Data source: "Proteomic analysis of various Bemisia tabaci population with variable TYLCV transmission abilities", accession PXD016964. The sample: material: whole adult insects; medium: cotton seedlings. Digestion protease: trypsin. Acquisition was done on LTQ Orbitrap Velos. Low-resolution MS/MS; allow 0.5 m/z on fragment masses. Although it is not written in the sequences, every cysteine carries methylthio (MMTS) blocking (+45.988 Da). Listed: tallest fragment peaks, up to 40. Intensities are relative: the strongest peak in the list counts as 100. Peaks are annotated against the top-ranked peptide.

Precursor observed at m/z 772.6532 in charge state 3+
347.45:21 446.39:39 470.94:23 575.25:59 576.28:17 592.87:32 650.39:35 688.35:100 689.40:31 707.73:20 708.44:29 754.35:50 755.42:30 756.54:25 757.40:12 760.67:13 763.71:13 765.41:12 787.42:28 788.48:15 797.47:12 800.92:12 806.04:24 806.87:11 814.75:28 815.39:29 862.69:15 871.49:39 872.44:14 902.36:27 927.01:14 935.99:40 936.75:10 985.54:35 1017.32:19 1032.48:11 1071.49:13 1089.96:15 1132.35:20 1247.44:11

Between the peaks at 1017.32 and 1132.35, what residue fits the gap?
Gap 115.03: aspartate (D), residue mass 115.03.

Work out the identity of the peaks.
446.39: y4
575.25: y5 +E
688.35: y6 +L
787.42: y7 +V
902.36: y8 +D
1017.32: y9 +D
1132.35: y10 +D
1247.44: y11 +D
1032.48: y18++
1089.96: y19++ +D
470.94: b8++
592.87: b10++ +ED
650.39: b11++ +D
707.73: b12++ +D
765.41: b13++ +D
814.75: b14++ +V
871.49: b15++ +L
935.99: b16++ +E
985.54: b17++ +V
1071.49: b19++ +GD
806.04: b14-H2O++
927.01: b16-H2O++
576.28: y5 iso1
689.40: y6 iso1
788.48: y7 iso1

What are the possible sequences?
- HDKSNNEDEDDDDVLEVGDR (99%)

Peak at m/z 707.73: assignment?
You are looking at b12++ at m/z 707.73, which corresponds to the first 12 residues (HDKSNNEDEDDD), charge 2+.